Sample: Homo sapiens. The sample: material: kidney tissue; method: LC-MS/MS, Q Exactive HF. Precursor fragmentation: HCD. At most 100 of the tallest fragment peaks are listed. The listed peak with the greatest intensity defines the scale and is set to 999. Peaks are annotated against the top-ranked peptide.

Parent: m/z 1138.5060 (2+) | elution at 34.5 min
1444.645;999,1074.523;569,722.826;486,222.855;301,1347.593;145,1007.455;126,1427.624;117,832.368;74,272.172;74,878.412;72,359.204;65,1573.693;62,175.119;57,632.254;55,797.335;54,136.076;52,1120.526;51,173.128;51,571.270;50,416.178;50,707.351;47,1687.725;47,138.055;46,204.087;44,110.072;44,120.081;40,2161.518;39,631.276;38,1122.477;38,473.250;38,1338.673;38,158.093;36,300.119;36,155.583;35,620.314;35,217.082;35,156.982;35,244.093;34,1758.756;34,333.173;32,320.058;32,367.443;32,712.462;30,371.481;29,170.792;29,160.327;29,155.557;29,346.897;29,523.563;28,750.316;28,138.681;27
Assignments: 120.081: imm F; 158.093: y1-NH3; 173.128: a2; 175.119: y1; 217.082: int SE; 244.093: int NE; 272.172: y2; 359.204: y3; 416.178: int ETAN; 473.250: y4; 571.270: b6-H2O; 620.314: y5; 707.351: y6; 722.826: y13++; 832.368: b8; 878.412: y8; 1007.455: y9; 1122.477: y10; 1347.593: y12; 1427.624: y13-NH3; 1444.645: y13; 1573.693: y14; 1687.725: y15; 1758.756: y16
What it could be:
* TVSETANEPPQDEGNSFNSPR - 0.99
Molecular formula: C93H142N28O39 | Theoretical neutral mass: 2274.9989 Da | Backbone bonds with an ion: 14 of 20 | Source protein: Eukaryotic translation initiation factor 3 subunit D (EIF3D, O15371) | Location: 290-310 | Species: Homo sapiens | Order taken from the database: T1-T5, P10-Q11, G14-N15